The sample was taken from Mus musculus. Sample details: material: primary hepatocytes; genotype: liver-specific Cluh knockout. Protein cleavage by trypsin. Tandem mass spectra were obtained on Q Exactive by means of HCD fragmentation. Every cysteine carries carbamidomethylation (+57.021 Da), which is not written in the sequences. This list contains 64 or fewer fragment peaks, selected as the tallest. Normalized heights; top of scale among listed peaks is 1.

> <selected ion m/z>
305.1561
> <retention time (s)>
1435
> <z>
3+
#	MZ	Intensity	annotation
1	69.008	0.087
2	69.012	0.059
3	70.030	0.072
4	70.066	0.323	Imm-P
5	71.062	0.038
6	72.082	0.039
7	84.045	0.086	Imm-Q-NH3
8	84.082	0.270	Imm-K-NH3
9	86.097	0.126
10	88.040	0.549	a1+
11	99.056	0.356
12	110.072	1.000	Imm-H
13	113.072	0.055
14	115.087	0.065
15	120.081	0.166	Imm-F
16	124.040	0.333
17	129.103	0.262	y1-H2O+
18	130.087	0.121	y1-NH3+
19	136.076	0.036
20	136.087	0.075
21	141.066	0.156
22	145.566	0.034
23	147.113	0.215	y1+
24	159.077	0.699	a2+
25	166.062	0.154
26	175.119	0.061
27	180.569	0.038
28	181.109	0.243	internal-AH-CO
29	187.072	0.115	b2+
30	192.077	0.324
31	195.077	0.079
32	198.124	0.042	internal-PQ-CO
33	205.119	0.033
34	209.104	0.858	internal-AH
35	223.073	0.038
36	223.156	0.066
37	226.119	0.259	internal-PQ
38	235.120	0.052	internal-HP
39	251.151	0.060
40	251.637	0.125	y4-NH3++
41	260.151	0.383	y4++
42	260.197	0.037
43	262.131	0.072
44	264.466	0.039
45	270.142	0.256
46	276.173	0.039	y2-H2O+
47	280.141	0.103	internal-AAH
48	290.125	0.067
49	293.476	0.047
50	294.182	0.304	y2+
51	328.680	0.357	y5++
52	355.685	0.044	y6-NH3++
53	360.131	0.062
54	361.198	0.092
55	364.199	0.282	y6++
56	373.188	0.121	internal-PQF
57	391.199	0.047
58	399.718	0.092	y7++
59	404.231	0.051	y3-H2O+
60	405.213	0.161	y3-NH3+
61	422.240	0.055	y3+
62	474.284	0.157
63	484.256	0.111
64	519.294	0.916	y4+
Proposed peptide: DAAHPQFK
Match probability: 99%
Molecular formula: C41H60N12O12
Calculated mass: 912.4454 Da
Intensity explained: 71%
Protein: Isochorismatase domain-containing protein 2B (Isoc2b, Q9DCC7)
Protein positions: 171-178
Species: Mus musculus
Neutral mass: 912.446 Da
Order taken from the database: none